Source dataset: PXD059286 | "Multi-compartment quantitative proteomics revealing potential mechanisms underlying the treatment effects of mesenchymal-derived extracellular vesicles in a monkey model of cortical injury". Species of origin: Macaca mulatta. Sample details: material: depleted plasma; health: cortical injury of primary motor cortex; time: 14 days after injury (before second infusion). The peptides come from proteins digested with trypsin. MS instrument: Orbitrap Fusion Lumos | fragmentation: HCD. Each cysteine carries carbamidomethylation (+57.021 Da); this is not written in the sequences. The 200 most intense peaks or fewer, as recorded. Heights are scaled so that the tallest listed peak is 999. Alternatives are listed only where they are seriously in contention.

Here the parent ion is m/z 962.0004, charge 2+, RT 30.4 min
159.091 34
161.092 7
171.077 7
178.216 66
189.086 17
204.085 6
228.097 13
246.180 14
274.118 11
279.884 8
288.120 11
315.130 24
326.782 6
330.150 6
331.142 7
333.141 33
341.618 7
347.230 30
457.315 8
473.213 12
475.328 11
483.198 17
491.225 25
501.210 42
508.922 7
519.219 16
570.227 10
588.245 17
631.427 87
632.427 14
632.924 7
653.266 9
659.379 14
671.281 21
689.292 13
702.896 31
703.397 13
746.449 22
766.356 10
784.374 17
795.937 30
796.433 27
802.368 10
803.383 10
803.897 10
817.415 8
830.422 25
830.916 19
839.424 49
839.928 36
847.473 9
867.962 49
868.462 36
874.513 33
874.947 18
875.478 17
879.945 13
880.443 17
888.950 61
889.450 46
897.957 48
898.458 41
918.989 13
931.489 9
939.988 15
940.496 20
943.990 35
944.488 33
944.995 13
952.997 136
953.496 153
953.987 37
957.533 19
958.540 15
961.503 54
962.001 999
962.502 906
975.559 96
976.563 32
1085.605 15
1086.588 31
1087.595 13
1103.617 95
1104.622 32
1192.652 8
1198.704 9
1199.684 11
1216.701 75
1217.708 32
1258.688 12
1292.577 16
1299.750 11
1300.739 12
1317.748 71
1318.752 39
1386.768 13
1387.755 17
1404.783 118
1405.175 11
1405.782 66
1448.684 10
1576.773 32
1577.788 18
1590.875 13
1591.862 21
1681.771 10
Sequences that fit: {"STGSWSTLQTQDRKTVK": "99%"}
Mods: none; Molecular formula: C81H135N25O29; Error: +0.3 ppm; Share of listed intensity explained: 84%; Cleavages seen: 14 of 16; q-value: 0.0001
Ion assignments:
159.091	imm. W
161.092	a2
171.077	b2-H2O
189.086	b2
228.097	b3-H2O
246.180	y2
274.118	int. SW
315.130	b4-H2O
331.142	int. GSW
333.141	b4
347.230	y3
457.315	y4-H2O
475.328	y4
491.225	a5
501.210	b5-H2O
519.219	b5
588.245	b6-H2O
631.427	y5
632.427	y5 13C
659.379	y11^2+
689.292	b7-H2O
702.896	y12^2+
703.397	y12^2+ 13C
746.449	y6
795.937	y13^2+
796.433	y13^2+ 13C
802.368	b8-H2O
839.424	b15^2+
839.928	b15^2+ 13C
867.962	y15^2+
868.462	y15^2+ 13C
874.513	y7
879.945	b16-H2O^2+
880.443	b16-NH3^2+
888.950	b16^2+
889.450	b16^2+ 13C
952.997	precursor-H2O^2+
953.496	precursor-H2O^2+ 13C
962.001	precursor^2+
962.502	precursor^2+ 13C
975.559	y8
976.563	y8 13C
1085.605	y9-H2O
1086.588	y9-NH3
1087.595	y9-NH3 13C
1103.617	y9
1104.622	y9 13C
1198.704	y10-H2O
1199.684	y10-NH3
1216.701	y10
1217.708	y10 13C
1292.577	b12
1299.750	y11-H2O
1300.739	y11-NH3
1317.748	y11
1318.752	y11 13C
1386.768	y12-H2O
1387.755	y12-NH3
1404.783	y12
1405.782	y12 13C
1448.684	b13
1576.773	b14
1577.788	b14 13C
1590.875	y13